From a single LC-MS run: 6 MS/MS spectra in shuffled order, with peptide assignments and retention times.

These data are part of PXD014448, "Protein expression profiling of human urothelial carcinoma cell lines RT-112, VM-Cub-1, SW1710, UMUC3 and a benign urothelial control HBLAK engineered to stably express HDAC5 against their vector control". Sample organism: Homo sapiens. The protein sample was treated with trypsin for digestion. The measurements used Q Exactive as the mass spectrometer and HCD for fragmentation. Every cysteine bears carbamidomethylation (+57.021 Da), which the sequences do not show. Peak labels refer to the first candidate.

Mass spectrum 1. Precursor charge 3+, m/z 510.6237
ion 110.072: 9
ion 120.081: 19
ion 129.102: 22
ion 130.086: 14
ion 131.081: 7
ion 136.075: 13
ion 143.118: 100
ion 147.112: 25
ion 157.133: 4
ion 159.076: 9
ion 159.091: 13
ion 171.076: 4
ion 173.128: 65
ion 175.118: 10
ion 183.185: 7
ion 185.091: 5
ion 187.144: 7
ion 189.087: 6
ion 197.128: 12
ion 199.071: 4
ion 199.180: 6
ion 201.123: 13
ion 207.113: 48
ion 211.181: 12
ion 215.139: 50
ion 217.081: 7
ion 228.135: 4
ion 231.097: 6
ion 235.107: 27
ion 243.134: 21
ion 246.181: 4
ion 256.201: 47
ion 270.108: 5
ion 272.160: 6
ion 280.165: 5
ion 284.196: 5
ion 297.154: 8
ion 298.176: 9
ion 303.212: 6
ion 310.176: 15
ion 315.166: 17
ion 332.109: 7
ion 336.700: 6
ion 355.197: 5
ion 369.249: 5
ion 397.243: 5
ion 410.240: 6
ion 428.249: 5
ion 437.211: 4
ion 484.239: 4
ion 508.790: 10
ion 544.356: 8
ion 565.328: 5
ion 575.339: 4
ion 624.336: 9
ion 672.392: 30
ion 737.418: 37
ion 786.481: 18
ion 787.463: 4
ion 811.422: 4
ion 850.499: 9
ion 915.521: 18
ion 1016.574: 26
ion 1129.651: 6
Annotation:
- 147.11: y1 +K
- 303.21: y2 +R
- 544.36: y4 +QL
- 786.48: y6 +LE
- 915.52: y7 +E
- 1016.57: y8 +T
- 508.79: y8(2+)
- 1129.65: y9 +L
- 565.33: y9(2+)
- 243.13: b2 +LE
- 129.10: y1-H2O
- 130.09: y1-NH3
- 215.14: a2
- 272.16: internal SAL
Putative IDs:
1. LESALTELEQLRK (prob. 0.99)
Recorded at 55.0 min

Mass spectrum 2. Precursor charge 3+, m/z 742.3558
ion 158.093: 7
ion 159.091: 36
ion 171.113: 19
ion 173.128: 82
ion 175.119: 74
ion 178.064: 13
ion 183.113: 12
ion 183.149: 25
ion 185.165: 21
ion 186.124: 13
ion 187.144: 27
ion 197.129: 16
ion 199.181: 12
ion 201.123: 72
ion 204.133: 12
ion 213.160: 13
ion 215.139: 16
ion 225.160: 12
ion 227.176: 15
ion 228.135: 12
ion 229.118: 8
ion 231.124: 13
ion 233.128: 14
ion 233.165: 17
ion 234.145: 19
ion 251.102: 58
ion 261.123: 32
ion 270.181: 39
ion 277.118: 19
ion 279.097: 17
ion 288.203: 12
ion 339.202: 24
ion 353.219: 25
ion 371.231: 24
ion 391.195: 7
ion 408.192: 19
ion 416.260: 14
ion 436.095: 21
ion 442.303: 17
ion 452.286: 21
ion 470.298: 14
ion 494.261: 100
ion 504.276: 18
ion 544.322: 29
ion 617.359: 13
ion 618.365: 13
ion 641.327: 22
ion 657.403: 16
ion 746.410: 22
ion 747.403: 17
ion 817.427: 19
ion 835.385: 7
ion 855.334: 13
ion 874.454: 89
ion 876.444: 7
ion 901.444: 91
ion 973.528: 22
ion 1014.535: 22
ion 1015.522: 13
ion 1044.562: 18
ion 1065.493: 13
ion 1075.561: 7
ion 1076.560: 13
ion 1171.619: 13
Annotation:
- 175.12: y1 +R
- 288.20: y2 +L
- 416.26: y3 +Q
- 544.32: y4 +Q
- 657.40: y5 +I
- 817.43: y6 +C
- 874.45: y7 +G
- 973.53: y8 +V
- 1044.56: y9 +A
- 171.11: b2 +IG
- 835.39: b8
- 158.09: y1-NH3
- 228.14: internal AVG
- 159.09: immonium W
Putative IDs:
1. IGSSVEFDWCAVGCIQQLR (prob. 0.99)
Recorded at 102.1 min

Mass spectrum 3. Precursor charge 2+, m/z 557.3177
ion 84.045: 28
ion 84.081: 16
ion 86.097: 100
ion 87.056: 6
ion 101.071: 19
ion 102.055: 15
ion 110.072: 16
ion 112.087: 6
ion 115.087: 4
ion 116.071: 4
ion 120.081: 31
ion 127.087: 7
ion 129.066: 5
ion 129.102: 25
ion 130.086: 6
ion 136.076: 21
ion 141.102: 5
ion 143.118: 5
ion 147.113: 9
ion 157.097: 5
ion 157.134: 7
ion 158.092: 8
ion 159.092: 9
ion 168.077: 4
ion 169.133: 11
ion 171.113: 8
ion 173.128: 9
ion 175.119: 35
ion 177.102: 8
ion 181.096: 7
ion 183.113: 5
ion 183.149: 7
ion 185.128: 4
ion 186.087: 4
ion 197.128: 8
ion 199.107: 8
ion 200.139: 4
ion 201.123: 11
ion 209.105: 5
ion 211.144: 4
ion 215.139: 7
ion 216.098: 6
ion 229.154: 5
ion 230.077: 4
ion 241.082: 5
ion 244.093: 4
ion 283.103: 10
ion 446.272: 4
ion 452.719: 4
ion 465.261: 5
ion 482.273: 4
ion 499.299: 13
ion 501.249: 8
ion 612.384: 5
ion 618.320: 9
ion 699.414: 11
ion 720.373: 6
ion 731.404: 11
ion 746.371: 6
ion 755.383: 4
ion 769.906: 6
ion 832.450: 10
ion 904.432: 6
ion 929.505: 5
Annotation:
- 175.12: y1 +R
- 618.32: y5
- 731.40: y6 +L
- 832.45: y7 +T
- 929.51: y8 +P
- 185.13: b2 +LA
- 158.09: y1-NH3
- 157.13: a2
- 84.05: immonium Q-NH3
- 86.10: immonium L/I
- 101.07: immonium Q
- 112.09: immonium R-NH3
Putative IDs:
1. LAPTLSQLDR (prob. 0.99)
Recorded at 34.7 min

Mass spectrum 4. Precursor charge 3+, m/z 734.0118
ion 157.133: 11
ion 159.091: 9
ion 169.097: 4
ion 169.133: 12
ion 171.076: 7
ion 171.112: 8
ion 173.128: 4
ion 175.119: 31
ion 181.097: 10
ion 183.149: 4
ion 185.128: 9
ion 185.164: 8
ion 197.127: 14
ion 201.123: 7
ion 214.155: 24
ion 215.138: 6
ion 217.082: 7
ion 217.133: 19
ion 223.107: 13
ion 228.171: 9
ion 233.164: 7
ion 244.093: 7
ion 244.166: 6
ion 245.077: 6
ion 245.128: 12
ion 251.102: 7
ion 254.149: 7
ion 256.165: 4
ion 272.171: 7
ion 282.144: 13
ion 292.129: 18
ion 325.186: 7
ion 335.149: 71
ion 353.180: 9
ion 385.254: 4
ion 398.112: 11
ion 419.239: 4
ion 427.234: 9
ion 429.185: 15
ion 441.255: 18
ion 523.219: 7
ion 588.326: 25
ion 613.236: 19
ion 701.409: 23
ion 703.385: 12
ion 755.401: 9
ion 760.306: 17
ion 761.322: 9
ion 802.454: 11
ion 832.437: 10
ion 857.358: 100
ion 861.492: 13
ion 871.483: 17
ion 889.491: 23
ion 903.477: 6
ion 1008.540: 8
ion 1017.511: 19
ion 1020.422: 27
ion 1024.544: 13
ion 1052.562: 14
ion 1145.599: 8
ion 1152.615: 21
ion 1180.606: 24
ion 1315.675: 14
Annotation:
- 175.12: y1 +R
- 335.15: y2 +C
- 613.24: y4 +YD
- 760.31: y5 +F
- 857.36: y6 +P
- 429.19: y6(2+)
- 1020.42: y7 +Y
- 441.26: b4
- 588.33: b5 +F
- 701.41: b6 +L
- 802.45: b7 +T
- 889.49: b8 +S
- 1052.56: b9 +Y
- 1180.61: b10 +Q
- 217.08: y3-NH3(2+)
- 871.48: b8-H2O
- 861.49: a8
- 1152.62: a10
- 197.13: internal LT-H2O
- 215.14: internal LT
- 217.13: internal PF-CO
- 223.11: internal SY-CO
- 245.13: internal PF
- 251.10: internal SY
- 292.13: internal YQ
- 523.22: internal PFYD
Putative IDs:
1. RGNIFLTSYQYPFYDCR (prob. 0.99)
Recorded at 77.2 min

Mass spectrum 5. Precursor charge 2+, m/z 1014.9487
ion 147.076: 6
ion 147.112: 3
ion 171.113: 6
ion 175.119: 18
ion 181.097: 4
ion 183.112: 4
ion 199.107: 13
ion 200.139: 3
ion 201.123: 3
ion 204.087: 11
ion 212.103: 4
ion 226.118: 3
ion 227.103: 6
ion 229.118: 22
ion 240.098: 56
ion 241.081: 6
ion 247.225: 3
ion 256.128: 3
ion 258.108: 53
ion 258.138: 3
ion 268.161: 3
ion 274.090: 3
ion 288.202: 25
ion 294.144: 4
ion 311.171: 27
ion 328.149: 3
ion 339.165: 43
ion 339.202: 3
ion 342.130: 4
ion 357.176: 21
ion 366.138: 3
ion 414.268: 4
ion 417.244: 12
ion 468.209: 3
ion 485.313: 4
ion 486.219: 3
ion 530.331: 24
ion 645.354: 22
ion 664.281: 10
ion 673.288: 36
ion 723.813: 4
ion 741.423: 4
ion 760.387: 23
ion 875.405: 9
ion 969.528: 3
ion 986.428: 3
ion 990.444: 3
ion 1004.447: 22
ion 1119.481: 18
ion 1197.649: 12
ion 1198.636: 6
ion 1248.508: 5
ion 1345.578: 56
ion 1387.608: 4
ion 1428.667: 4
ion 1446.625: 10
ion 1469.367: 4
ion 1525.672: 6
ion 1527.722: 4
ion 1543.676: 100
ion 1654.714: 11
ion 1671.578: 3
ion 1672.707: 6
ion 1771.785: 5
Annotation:
- 175.12: y1 +R
- 288.20: y2 +L
- 417.24: y3 +E
- 530.33: y4 +I
- 645.35: y5 +D
- 760.39: y6 +D
- 875.41: y7 +D
- 1004.45: y8 +E
- 1119.48: y9 +D
- 1248.51: y10 +E
- 1345.58: y11 +P
- 673.29: y11(2+)
- 1446.63: y12 +T
- 723.81: y12(2+)
- 1543.68: y13 +P
- 1672.71: y14 +E
- 1771.79: y15 +V
- 258.11: b2 +EQ
- 357.18: b3 +V
- 486.22: b4 +E
- 986.43: y8-H2O
- 664.28: y11-H2O(2+)
- 1525.67: y13-H2O
- 1654.71: y14-H2O
- 240.10: b2-H2O
- 241.08: b2-NH3
- 339.17: b3-H2O
- 468.21: b4-H2O
- 171.11: internal PT-CO
- 181.10: internal PT-H2O
- 199.11: internal PT
- 201.12: internal VE-CO
- 227.10: internal EP
- 229.12: internal VE
- 328.15: internal EPT
- 342.13: internal PED
Putative IDs:
1. EQVEPTPEDEDDDIELR (prob. 0.99)
Recorded at 47.3 min

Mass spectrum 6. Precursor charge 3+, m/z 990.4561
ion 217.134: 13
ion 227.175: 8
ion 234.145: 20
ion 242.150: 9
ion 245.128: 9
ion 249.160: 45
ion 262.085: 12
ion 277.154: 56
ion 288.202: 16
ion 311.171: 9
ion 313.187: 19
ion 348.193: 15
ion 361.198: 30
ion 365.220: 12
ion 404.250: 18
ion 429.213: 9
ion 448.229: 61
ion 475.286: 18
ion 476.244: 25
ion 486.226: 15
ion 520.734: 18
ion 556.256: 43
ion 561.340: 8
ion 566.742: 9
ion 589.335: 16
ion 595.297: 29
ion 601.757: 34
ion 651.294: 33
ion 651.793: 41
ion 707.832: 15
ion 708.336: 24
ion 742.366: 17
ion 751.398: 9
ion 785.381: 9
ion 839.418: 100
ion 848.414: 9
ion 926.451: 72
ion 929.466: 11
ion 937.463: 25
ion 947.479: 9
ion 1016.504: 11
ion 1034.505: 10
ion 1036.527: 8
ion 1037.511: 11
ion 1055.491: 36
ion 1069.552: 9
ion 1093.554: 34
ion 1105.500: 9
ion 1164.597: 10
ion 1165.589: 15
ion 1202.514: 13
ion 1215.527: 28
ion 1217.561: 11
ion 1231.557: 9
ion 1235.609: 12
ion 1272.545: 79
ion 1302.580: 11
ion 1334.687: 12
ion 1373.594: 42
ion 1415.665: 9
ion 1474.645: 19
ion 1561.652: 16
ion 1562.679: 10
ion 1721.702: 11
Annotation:
- 361.20: y2 +WR
- 448.23: y3 +S
- 595.30: y4 +F
- 742.37: y5 +F
- 839.42: y6 +P
- 926.45: y7 +S
- 1055.49: y8 +E
- 1215.53: y9 +C
- 1272.55: y10 +G
- 1373.59: y11 +T
- 1474.65: y12 +T
- 1721.70: y14 +CS
- 277.15: b2 +YL
- 348.19: b3 +A
- 589.34: b5 +QI
- 848.41: b8 +GDS
- 947.48: b9 +V
- 1034.51: b10 +S
- 1302.58: y23-H2O(2+)
- 929.47: b9-H2O
- 1016.50: b10-H2O
- 249.16: a2
- 561.34: a5
- 217.13: internal PF-CO
- 242.15: internal QI
- 245.13: internal PF
- 262.09: internal TC
- 313.19: internal LAQ
Putative IDs:
1. YLAQIGDSVSLTCSTTGCESPFFSWR (prob. 0.99)
Recorded at 111.3 min